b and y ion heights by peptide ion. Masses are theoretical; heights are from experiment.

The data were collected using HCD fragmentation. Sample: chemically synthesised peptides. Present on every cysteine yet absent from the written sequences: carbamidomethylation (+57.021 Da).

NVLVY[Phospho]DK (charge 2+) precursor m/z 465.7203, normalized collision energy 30
147.113(60) y1
214.119(310) b2
262.140(90) y2
327.203(80) b3
505.169(569) y3
604.238(519) y4
717.322(999) y5
816.390(20) y6

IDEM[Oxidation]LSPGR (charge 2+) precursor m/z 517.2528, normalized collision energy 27
175.119(30) y1
229.118(370) b2
232.140(50) y2
329.193(839) y3
338.676(80) y6^2
358.161(220) b3
403.197(270) y7^2
416.225(999) y4
460.711(130) y8^2
505.196(280) b4
529.309(639) y5
618.280(70) b5
676.345(410) y6
705.312(60) b6
805.387(410) y7
920.414(709) y8

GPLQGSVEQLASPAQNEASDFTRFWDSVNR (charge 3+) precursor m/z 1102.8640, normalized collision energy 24
155.081(200) b2
268.166(200) b3
396.224(599) b4
475.262(799) y4
639.346(400) b7
1009.531(400) b10
1070.496(999) y18^2
1080.568(400) b11
1114.012(999) y19^2
1149.530(999) y20^2
1167.600(200) b12
1206.072(400) y21^2
1270.102(200) y22^2
1334.623(599) y23^2
1456.184(400) y26^2

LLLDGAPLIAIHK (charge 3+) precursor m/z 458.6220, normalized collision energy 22
147.113(20) y1
227.175(360) b2
284.172(30) y2
340.259(20) b3
396.261(200) y7^2
397.256(30) y3
431.779(10) y8^2
460.290(120) y9^2
468.293(80) y4
517.803(210) y10^2
574.345(999) y11^2
581.377(60) y5
583.345(30) b6
630.887(140) y12^2
680.398(20) b7
694.461(20) y6
791.514(340) y7
793.482(40) b8
919.572(50) y9
1034.599(40) y10

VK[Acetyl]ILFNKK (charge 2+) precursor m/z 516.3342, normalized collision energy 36
147.113(170) y1
270.181(999) b2
275.208(230) y2
383.265(260) b3
389.251(290) y3
466.800(220) y7^2
496.349(40) b4
536.319(410) y4
649.403(679) y5
762.487(959) y6
932.593(270) y7

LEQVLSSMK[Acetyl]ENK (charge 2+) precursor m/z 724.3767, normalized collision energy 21
147.113(40) y1
243.134(160) b2
261.156(80) y2
371.193(430) b3
390.198(100) y3
470.261(440) b4
539.284(30) y9^2
560.304(100) y4
583.345(390) b5
594.302(250) b10^2
603.313(460) y10^2
667.835(70) y11^2
670.377(130) b6
691.344(120) y5
757.409(30) b7
778.376(340) y6
865.408(999) y7
888.450(30) b8
978.492(769) y8
1058.555(80) b9
1077.561(340) y9
1187.598(50) b10
1205.620(180) y10
1301.641(40) b11

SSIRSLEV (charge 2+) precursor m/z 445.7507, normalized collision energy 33
118.086(679) y1
175.071(170) b2
247.129(40) y2
444.257(170) b4
531.289(330) b5
603.346(260) y5
644.373(659) b6
716.430(340) y6
773.415(999) b7
803.462(150) y7

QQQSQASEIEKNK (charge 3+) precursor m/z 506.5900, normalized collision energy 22
257.124(85) b2
316.192(34) y5^2
380.714(17) y6^2
389.251(34) y3
424.230(169) y7^2
459.748(356) y8^2
518.293(51) y4
523.777(220) y9^2
567.293(999) y10^2
600.274(17) b5
631.323(779) y11^2
671.311(17) b6
686.329(34) b12^2
695.352(68) y12^2
760.420(34) y6
847.452(34) y7
887.385(17) b8
918.489(34) y8

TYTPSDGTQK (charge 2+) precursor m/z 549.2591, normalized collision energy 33
147.113(120) y1
265.118(559) b2
366.166(110) b3
366.680(340) y7^2
376.219(40) y3
417.204(70) y8^2
433.241(170) y4
548.267(70) y5
635.299(220) y6
732.352(999) y7
833.400(519) y8

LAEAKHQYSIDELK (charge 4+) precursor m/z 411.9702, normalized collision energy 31
147.113(649) y1
185.128(410) b2
252.637(30) y4^2
260.197(699) y2
309.179(20) y5^2
314.171(60) b3
325.685(10) b6^2
381.205(10) b10^3
389.239(210) y3
389.714(70) b7^2
434.227(30) y7^2
444.570(20) y11^3
471.246(90) b8^2
504.266(999) y4
511.263(80) y13^3
514.762(160) b9^2
566.785(120) y9^2
571.304(20) b10^2
617.350(240) y5
628.817(40) b11^2
630.833(30) y10^2
650.362(30) b6
666.351(140) y11^2
704.383(210) y6
730.873(20) y12^2
778.421(40) b7
867.446(70) y7
995.504(30) y8
1028.516(20) b9
1132.563(30) y9

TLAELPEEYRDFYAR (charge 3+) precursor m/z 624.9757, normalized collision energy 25
215.139(200) b2
286.176(40) b3
415.219(30) b4
528.303(10) b5
556.288(10) y4
673.312(250) y10^2
729.854(140) y11^2
794.376(200) y12^2
829.894(999) y13^2
886.436(20) y14^2